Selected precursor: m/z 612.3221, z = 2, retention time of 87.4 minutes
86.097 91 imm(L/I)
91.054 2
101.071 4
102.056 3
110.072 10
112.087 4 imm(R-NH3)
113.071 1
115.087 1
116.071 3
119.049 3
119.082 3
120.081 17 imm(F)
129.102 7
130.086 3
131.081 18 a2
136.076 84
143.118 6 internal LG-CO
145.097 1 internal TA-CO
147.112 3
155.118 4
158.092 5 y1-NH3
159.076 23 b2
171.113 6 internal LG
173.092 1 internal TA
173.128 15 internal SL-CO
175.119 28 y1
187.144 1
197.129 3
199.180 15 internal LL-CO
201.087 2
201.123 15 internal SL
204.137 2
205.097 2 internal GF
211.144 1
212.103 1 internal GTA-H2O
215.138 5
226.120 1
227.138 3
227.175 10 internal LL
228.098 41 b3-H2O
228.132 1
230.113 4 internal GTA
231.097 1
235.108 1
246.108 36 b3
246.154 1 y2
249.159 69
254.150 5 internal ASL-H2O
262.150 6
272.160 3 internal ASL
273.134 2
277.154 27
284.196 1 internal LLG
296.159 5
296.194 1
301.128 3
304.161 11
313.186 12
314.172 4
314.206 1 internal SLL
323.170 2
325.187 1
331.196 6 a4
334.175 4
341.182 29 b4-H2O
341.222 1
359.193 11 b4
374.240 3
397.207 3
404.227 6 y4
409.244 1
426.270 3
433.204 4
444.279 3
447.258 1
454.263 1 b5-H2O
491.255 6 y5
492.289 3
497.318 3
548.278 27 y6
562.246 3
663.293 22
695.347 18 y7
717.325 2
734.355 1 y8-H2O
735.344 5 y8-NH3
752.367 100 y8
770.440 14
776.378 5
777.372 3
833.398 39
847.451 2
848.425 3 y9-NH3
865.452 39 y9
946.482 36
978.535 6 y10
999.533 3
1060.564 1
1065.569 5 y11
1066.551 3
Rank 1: SASLLGFGSGTAR (prob. 99%)
Monoisotopic mass: 1222.6306 Da
Mass error: -0.8 ppm
Backbone bonds with an ion: 10 of 12
Protein's organism: Glycine max
Precursor neutral mass: 1222.630 Da

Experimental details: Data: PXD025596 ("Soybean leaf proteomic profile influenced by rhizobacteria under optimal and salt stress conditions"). Sample source (organism): Glycine max. Soybean seeds were inoculated with the rhizobacteria Rhizobium sp. SL42, Hydrogenophaga sp. SL48, or both, with or without Bradyrhizobium japonicum, and grown under optimal or 150 mM NaCl conditions. Leaf proteomes were compared between inoculated and control plants to study growth promotion and salt stress responses. Sample conditions: material: leaf; setting: growth chamber, vermiculite; time: 28 days after planting. Enzyme: trypsin. The instrument used was Q Exactive HF.